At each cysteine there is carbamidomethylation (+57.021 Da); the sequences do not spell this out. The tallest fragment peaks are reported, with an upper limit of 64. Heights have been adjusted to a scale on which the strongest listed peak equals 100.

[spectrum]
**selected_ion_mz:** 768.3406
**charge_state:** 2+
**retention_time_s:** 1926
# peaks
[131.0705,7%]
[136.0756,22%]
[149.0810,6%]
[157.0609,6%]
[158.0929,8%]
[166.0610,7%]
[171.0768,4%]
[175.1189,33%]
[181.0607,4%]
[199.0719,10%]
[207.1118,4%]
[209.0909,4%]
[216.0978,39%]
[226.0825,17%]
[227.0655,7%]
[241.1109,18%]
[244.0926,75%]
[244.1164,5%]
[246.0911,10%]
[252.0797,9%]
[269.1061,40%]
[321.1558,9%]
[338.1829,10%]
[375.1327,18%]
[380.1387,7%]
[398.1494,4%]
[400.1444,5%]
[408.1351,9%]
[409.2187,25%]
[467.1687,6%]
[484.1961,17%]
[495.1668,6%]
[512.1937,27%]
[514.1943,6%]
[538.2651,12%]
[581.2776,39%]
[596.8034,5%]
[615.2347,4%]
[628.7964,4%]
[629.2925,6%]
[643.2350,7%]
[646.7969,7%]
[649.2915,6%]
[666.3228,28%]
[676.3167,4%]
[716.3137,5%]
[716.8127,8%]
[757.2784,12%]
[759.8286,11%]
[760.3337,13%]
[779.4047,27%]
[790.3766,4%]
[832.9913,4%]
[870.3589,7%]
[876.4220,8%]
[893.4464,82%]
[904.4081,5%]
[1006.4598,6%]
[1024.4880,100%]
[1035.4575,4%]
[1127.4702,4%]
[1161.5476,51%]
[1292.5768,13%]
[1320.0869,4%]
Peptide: NEMHMNIQEAYR
Posterior probability: 0.99
Elemental formula: C63H98N20O21S2
Calculated mass: 1534.6657 Da
Matched intensity: 85%
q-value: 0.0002
Neutral mass: 1534.667 Da
Fragment annotation: y1 at 175.12; y2 at 338.18; y3 at 409.22; y4 at 538.27; y5 at 666.32; y6 at 779.40; y7 at 893.45; y8 at 1024.49; y9 at 1161.55; y9(2+) at 581.28; y10 at 1292.58; y10(2+) at 646.80; b2 at 244.09; b3 at 375.13; b4 at 512.19; b5 at 643.24; b6 at 757.28; b7 at 870.36; b9 at 1127.47; y1-NH3 at 158.09; y2-NH3 at 321.16; y5-NH3 at 649.29; y7-NH3 at 876.42; b2-H2O at 226.08; b2-NH3 at 227.07; b4-NH3 at 495.17; a2 at 216.10; a4 at 484.20; a5 at 615.23; p-NH3(2+) at 759.83; internal MH-CO at 241.11; internal MN at 246.09; internal MH at 269.11; internal EMH-H2O at 380.14; internal EMH at 398.15; internal MHM at 400.14; immonium Y at 136.08; p-NH3(2+) M+1 at 760.33

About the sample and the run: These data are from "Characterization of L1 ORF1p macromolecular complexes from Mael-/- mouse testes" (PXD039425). The sample analysed here came from Mus musculus. Experimental condition: strain: C57BL/6; material: testis extract; genotype: Mael knockout; time: 3 months of age; treatment: anti-ORF1p immunoprecipitation; rnase treatment: RNase A, T1 and I. Digested with trypsin. The fragmentation method was HCD, and the measurements were made on Q Exactive.